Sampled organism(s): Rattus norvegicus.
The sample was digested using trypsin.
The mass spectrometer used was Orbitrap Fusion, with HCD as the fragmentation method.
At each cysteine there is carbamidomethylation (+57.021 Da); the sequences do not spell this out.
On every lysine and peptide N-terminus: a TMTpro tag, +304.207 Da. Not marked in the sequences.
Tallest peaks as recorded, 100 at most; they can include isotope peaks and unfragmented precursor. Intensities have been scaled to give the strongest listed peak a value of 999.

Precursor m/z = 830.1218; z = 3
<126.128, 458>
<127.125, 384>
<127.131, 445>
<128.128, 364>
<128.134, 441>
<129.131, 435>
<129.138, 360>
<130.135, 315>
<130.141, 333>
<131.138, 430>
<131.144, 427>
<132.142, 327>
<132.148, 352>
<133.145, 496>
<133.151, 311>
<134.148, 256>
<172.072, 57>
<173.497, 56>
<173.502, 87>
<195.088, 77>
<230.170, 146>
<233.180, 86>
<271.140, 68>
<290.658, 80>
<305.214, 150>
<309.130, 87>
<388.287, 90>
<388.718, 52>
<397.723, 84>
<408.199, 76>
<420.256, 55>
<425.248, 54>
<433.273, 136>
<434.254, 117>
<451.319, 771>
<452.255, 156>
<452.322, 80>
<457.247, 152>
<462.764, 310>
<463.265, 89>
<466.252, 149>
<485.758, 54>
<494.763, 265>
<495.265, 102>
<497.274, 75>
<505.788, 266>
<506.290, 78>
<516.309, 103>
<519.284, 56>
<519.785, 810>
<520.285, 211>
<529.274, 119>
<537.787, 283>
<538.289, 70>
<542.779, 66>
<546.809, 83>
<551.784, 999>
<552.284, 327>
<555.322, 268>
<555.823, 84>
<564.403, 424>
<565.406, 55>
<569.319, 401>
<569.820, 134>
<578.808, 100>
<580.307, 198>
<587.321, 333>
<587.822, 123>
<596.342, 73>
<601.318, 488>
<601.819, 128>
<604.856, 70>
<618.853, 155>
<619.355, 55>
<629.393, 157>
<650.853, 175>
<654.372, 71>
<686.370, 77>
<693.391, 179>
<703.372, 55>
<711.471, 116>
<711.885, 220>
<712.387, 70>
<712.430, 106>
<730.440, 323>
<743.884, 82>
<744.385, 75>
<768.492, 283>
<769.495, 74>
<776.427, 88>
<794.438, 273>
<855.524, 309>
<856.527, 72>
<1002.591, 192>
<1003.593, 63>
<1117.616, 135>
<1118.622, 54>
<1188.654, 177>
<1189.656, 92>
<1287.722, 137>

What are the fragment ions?
tag reporter at 126.128, tag reporter at 127.125, tag reporter at 127.131, tag reporter at 128.128, tag reporter at 128.134, tag reporter at 129.131, tag reporter at 129.138, tag reporter at 130.135, tag reporter at 130.141, tag reporter at 131.138, tag reporter at 131.144, tag reporter at 132.142, tag reporter at 132.148, tag reporter at 133.145, tag reporter at 133.151, tag reporter at 134.148, int(GN) at 172.072, int(HG) at 195.088, int(GNV) at 271.140, whole tag at 305.214, int(HGN) at 309.130, int(HGNV) at 408.199, b2 at 433.273, y1 at 451.319, y1 isotope at 452.322, b6-H2O++ at 457.247, b6++ at 466.252, b7-H2O++ at 485.758, b7++ at 494.763, b7++ isotope at 495.265, b3-CH4SO at 516.309, b8-H2O++ at 542.779, b8++ at 551.784, b8++ isotope at 552.284, y2 at 564.403, y2 isotope at 565.406, b3 at 580.307, b9++ at 601.318, b9++ isotope at 601.819, b4-CH4SO at 629.393, b10++ at 650.853, b11++ at 686.370, b4 at 693.391, y3 at 711.471, b5-CH4SO at 730.440, b12++ at 743.884, b12++ isotope at 744.385, y4 at 768.492, y4 isotope at 769.495, b5-H2O at 776.427, b5 at 794.438, y5 at 855.524, y5 isotope at 856.527, y6 at 1002.591, y6 isotope at 1003.593, y7 at 1117.616, y7 isotope at 1118.622, y8 at 1188.654, y8 isotope at 1189.656, y9 at 1287.722

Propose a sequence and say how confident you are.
{"GAM(+15.99)LTHGNVVADFSGFLK": "confident"}